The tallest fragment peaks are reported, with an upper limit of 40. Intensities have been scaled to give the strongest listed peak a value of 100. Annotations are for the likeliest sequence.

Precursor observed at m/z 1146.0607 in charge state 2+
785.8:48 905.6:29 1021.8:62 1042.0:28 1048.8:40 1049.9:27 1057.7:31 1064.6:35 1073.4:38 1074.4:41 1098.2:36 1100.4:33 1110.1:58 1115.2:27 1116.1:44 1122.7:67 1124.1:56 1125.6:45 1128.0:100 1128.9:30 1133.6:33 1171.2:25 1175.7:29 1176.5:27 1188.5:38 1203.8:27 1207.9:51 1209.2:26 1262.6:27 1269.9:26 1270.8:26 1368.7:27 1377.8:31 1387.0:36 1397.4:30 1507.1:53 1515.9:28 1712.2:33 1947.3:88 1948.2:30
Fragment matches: 785.8 = y7, 1387.0 = y12, 1515.9 = y13, 1712.2 = y15, 905.6 = b8, 1377.8 = b12, 1507.1 = b13, 1947.3 = b17, 1948.2 = b17 iso1
Rank 1: GFLFDPVESEQQEPETIPTK
Estimated probability: 90%
PTMs: none | Elemental formula: C103H155N23O36 | Calculated mass: 2290.1005 Da | Intensity explained: 24% | Bond coverage: 6 of 19 | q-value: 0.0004 | Neutral mass: 2290.107 Da | Stretches of unproven order: G1-D5, P6-V7, S9-Q12, P14-I17, P18-K20

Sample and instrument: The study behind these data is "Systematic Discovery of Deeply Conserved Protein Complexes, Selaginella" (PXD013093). Origin (species): Selaginella moellendorffii. Sample details: run type: fraction series; material: green tissue; extract: native protein extract, size exclusion chromatography; fraction: SEC fraction 12. Digestion of the proteins employed trypsin. The instrument used was Orbitrap Fusion Lumos. Fragment tolerance: 0.5 m/z.